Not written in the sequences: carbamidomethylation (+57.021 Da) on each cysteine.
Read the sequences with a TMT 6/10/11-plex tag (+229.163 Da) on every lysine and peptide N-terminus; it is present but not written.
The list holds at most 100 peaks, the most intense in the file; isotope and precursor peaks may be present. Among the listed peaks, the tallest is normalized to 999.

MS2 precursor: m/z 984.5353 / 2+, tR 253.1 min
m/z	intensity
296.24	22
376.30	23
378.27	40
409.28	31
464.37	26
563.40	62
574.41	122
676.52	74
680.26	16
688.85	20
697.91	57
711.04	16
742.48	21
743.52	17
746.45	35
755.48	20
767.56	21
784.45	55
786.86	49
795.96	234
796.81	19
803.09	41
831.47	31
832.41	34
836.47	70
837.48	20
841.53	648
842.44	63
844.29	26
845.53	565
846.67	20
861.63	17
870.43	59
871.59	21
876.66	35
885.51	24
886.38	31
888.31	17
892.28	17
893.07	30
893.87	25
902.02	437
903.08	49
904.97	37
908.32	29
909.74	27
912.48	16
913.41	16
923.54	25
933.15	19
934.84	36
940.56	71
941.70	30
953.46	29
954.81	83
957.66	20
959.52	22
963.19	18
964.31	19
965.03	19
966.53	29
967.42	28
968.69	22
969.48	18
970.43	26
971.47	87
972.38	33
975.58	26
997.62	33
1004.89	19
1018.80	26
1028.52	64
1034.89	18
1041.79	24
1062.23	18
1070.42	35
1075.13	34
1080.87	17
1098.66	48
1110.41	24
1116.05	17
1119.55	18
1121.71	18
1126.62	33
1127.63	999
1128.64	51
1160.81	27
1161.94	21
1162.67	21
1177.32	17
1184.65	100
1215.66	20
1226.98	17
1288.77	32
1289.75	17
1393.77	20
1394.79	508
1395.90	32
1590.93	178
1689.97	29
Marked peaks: 378.27 is y3 +VLF; 574.41 is y5 +PV; 784.45 is y7 +PL; 841.53 is y8 +G; 940.56 is y9 +V; 997.62 is y10 +G; 1098.66 is y11 +T; 742.48 is b4; 870.43 is b5 +Q; 971.47 is b6 +T; 1028.52 is b7 +G; 1127.63 is b8 +V; 1184.65 is b9 +G; 1394.79 is b11 +PL; 1590.93 is b13 +PV; 1689.97 is b14 +V; 953.46 is b6-18; 975.58 is p-18^2+; 871.59 is b5 iso1; 941.70 is y9 iso1; 972.38 is b6 iso1; 1128.64 is b8 iso1; 1395.90 is b11 iso1
Ranked matches:
1. GYYEQTGVGPLPVVLF	0.99
Mods: only the fixed ones | Formula: C92[13C]4H143N18[15N]O25 | Monoisotopic mass: 1967.0607 Da | Matched intensity: 50% | Bonds covered: 9 of 15 | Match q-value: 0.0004 | Cleavage: one end was not made by the enzyme

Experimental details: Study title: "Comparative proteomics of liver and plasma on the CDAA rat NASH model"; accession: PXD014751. This sample is of Rattus norvegicus origin. Experimental condition: strain: Han Wistar (RjHan:WI); time: 12 weeks on diet; diet: CDAA and CSAA animals mixed in one TMT plex. The protease used was trypsin. Note that the data were acquired on Orbitrap Fusion Lumos with CID fragmentation. Fragments were measured at unit resolution, so match them within 0.5 m/z.